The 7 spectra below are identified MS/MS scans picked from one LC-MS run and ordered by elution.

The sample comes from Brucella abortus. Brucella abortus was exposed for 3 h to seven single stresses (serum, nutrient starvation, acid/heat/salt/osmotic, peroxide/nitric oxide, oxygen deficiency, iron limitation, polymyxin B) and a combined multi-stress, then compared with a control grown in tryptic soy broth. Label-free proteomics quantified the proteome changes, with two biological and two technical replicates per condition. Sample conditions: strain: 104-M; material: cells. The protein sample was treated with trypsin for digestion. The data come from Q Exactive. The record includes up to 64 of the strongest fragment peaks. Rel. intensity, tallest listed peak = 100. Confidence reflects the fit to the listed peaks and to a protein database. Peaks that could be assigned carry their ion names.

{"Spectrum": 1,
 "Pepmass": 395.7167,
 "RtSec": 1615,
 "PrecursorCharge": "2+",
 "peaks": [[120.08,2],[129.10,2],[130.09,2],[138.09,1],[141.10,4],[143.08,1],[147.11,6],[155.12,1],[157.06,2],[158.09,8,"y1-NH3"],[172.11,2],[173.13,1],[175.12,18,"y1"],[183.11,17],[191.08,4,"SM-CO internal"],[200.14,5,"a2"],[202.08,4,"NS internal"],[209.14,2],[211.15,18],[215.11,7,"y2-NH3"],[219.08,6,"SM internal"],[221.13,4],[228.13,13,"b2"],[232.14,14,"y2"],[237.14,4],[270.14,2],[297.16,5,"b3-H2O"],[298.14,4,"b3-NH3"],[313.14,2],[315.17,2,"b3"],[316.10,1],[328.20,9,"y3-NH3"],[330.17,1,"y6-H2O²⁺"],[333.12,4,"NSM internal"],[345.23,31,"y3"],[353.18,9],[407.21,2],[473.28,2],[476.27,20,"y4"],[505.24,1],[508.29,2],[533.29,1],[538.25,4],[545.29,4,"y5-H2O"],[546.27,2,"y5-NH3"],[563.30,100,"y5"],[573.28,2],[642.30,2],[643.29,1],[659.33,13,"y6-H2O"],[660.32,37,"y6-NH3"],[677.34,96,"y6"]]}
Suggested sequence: INSMLGR
Match confidence: 99%

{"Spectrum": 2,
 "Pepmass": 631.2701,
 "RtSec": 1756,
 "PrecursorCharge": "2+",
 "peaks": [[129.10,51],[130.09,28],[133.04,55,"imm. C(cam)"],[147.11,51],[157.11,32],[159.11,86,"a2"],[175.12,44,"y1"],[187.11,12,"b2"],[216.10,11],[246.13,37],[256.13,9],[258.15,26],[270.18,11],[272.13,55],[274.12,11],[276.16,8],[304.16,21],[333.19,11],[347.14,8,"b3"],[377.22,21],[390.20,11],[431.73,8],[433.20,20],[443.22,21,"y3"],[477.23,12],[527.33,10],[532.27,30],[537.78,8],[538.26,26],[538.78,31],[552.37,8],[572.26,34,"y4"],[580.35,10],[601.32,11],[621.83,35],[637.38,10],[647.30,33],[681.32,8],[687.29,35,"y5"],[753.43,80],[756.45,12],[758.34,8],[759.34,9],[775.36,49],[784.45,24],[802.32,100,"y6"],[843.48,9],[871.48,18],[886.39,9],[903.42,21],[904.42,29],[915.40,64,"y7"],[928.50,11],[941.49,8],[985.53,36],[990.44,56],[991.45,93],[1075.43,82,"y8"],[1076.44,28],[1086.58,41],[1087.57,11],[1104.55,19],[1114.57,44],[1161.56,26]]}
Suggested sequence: SVC(+57.02)LDDEMHR
Match confidence: 99%
Probably mixed in: RPLNVGFSGGEK (2+), giving y1 147.11, y2 276.16, y4 390.20, y5 477.23, b5 580.35, b6 637.38, y7 681.32, b7 784.45, b8 871.48, b9 928.50, b11 1114.57

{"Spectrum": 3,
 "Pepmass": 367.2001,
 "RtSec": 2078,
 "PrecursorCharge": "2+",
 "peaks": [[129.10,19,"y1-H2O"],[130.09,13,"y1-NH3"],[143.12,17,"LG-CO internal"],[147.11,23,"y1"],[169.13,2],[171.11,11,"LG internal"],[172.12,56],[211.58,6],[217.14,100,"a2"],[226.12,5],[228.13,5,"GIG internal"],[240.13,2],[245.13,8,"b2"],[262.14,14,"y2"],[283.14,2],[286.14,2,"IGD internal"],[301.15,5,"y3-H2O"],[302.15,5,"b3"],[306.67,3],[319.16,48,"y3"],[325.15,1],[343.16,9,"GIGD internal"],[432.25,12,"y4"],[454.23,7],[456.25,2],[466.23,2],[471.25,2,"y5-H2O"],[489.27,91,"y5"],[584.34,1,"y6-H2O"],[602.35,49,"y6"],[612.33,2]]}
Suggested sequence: MLGIGDK
Match confidence: 99%

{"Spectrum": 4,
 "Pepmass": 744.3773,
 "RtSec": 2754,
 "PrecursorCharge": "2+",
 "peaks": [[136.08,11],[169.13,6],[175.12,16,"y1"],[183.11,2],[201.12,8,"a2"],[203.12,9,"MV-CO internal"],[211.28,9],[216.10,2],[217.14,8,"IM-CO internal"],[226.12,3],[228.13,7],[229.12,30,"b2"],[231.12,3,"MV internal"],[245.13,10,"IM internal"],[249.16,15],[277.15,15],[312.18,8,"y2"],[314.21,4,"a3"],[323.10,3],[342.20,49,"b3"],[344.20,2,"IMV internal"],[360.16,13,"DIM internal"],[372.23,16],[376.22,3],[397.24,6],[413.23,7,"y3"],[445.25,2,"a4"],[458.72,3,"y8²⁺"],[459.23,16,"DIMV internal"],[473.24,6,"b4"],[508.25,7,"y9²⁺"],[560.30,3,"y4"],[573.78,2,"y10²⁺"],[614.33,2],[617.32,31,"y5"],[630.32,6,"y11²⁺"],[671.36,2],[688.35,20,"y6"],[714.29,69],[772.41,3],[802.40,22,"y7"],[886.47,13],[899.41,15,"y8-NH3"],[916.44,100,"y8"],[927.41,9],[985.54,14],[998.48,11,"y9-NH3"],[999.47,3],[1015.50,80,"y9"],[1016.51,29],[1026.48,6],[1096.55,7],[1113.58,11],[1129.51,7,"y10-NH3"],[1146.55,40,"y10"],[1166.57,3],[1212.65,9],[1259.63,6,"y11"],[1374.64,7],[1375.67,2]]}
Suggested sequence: IDIMVNNAGFTHR
Match confidence: 99%
Probably mixed in: LYVQVNTGLEPQK (2+), giving b2 277.15, y3 372.23, b3 376.22, y8 886.47, y9 985.54

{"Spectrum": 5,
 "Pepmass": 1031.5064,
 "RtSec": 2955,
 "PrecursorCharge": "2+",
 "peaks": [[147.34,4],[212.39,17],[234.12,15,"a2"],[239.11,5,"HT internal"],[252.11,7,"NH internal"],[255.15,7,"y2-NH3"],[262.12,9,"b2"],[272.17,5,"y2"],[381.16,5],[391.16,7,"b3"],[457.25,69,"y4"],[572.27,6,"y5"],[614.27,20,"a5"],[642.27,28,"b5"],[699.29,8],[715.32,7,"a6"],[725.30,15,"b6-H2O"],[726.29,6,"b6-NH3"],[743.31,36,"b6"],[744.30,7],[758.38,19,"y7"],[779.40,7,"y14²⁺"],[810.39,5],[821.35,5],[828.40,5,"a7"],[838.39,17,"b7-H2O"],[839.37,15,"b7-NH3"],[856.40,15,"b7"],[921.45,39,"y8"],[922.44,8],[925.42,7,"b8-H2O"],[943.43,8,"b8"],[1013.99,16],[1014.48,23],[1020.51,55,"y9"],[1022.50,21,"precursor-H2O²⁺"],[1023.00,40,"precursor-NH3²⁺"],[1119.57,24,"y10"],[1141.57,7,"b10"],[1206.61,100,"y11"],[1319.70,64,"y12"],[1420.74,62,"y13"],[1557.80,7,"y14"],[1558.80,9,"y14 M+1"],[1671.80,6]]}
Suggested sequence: NFENHTISVVYSVDQGPR
Match confidence: 99%

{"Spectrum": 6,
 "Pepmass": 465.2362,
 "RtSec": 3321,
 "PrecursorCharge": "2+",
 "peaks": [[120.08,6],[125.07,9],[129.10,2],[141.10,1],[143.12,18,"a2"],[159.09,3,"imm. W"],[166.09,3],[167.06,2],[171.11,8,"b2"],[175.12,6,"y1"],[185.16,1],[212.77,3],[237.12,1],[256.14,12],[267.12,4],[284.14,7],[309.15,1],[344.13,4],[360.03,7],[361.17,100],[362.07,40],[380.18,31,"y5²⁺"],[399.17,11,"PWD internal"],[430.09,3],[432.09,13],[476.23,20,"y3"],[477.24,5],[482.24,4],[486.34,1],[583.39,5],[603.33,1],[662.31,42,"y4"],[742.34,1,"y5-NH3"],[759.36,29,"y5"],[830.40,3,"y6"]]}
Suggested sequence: VAPWDWR
Match confidence: 99%

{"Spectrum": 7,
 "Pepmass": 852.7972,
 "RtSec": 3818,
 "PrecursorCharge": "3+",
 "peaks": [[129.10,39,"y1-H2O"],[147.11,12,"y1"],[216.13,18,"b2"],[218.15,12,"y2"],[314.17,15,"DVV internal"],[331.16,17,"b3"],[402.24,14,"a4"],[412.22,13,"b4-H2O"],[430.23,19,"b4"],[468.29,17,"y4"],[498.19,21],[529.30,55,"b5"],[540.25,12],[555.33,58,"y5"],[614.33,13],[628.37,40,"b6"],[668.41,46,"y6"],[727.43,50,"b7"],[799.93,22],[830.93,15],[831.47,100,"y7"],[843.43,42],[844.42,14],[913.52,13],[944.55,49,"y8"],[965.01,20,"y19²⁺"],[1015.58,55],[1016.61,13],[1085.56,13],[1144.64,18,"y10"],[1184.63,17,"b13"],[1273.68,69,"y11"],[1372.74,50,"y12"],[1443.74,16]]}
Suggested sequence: SKDVVVVGGGNTAVEEALYLSHIAK
Match confidence: 99%